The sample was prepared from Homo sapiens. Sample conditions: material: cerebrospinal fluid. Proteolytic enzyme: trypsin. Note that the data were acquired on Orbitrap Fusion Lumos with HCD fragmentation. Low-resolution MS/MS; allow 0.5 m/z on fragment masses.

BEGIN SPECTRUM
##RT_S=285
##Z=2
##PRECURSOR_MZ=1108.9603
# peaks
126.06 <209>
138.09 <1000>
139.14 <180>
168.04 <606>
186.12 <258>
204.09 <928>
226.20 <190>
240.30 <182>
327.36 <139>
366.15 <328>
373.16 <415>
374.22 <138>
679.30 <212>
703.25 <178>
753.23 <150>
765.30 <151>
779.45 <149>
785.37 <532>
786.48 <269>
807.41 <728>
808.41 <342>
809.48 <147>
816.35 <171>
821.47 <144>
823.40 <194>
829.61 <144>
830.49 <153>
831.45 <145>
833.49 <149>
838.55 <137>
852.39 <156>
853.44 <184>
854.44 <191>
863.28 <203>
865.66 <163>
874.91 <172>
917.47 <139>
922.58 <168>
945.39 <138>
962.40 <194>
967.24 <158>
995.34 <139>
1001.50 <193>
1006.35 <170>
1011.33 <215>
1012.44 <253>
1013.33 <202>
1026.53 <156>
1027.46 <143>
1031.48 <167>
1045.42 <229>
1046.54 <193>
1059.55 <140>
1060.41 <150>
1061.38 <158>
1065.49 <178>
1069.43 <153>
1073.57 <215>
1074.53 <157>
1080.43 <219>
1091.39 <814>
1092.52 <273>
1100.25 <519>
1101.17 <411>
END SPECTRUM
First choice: EKSSQESGEETGSQENHPQE
How sure: 0.70
Peak assignments: y3 (373.16), y3+i (374.22), y6 (753.23), b8-NH3 (816.35), y15^2 (829.61), b8 (833.49), y7-H2O (863.28), b9-NH3 (945.39), b9 (962.40), b10-H2O (1073.57), b10-H2O+i (1074.53), b10 (1091.39), b10+i (1092.52), parent-H2O^2 (1100.25)